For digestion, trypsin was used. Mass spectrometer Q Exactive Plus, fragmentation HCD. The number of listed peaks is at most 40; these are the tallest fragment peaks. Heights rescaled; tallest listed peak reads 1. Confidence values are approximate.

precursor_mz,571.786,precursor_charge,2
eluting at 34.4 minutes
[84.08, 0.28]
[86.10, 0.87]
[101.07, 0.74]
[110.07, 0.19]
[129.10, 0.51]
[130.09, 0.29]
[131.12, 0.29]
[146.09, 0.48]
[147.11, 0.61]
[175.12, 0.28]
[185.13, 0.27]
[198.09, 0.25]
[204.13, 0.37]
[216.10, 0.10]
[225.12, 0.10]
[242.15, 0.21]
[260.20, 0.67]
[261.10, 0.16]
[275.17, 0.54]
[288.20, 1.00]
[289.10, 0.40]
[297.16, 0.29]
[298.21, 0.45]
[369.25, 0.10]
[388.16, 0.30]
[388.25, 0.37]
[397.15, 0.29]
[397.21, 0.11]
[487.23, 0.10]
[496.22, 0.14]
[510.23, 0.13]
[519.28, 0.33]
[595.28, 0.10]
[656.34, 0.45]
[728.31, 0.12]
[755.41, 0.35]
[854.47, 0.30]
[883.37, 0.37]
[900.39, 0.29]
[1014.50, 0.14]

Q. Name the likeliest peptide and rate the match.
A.
1. [+57.0215]-AC[+57.0215]VVHGSDLK: 85%

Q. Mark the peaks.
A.
86.10 → Imm-L/I
101.07 → a1
260.20 → y2
147.11 → y1
129.10 → y1-H2O
656.34 → y6
289.10 → b2
883.37 → b8
519.28 → y5
388.16 → b3
854.47 → y8
397.15 → HGSD internal
130.09 → y1-NH3
84.08 → Imm-K-NH3
110.07 → Imm-H
261.10 → a2
1014.50 → y9
487.23 → b4

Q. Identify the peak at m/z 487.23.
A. m/z 487.23 corresponds to b4, i.e. the first 4 residues (ACVV), charge 1+.

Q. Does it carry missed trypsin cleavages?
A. None.